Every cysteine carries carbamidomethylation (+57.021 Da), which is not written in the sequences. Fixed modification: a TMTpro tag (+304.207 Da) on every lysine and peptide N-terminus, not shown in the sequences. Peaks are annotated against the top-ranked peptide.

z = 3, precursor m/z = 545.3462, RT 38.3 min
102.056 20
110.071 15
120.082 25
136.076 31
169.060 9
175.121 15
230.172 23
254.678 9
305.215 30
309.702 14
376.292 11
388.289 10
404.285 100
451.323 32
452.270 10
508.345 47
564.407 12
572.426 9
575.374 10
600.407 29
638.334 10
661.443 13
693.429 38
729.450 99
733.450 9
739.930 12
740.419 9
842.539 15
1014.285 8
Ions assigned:
451.323  y1
508.345  y2
254.678  y2^2+
693.429  y4
404.285  b1
600.407  b3
729.450  b4
842.539  b5
376.292  a1
102.056  E immonium
305.215  cleaved tag
Proposed sequence: VPVEIVGQGK 0.99
Modified residues: only the fixed ones
Chemical formula: C62[13C]14H130N14[15N]4O20
Calculated mass: 1633.0060 Da
Error: +6.6 ppm
Taxon: Mus musculus
Neutral mass: 1633.017 Da

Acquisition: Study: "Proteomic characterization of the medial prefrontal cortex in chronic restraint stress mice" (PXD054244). The sample originates from Mus musculus. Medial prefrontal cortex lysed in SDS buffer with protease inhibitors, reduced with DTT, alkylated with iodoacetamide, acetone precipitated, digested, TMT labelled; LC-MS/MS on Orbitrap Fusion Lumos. Sample conditions: material: medial prefrontal cortex. The proteins had been digested by trypsin. Note that the instrument was Orbitrap Fusion Lumos.